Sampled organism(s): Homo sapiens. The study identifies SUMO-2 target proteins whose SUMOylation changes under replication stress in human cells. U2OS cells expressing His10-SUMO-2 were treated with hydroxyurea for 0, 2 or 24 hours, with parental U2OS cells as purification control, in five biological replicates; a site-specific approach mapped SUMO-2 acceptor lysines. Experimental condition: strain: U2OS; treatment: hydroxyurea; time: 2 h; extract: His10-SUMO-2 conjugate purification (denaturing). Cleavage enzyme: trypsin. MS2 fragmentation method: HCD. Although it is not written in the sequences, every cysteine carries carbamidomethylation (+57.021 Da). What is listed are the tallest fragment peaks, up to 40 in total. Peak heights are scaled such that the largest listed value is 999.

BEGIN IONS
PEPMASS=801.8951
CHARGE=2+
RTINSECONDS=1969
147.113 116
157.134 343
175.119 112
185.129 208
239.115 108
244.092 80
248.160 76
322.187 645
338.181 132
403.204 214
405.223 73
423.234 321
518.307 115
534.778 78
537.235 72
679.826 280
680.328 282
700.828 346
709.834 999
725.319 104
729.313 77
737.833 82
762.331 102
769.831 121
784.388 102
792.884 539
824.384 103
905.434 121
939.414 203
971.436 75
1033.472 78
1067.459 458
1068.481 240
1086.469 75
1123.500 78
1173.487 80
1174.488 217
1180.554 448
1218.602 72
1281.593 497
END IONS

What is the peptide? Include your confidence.
AIHTLQDVSTCETK
Confidence in the match: 99%
Lower-ranked matches: n/a

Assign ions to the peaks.
147.11: y_1, 157.13: a_2, 185.13: b_2, 239.12: internal-HT, 244.09: internal-QD, 248.16: y_2, 322.19: b_3, 405.22: b_4-H2O, 423.23: b_4, 518.31: b_5-H2O, 537.24: y_4, 700.83: y_12-H2O^2, 709.83: y_12^2, 725.32: y_6, 792.88: prec-H2O^2, 824.38: y_7, 939.41: y_8, 1067.46: y_9, 1180.55: y_10, 1281.59: y_11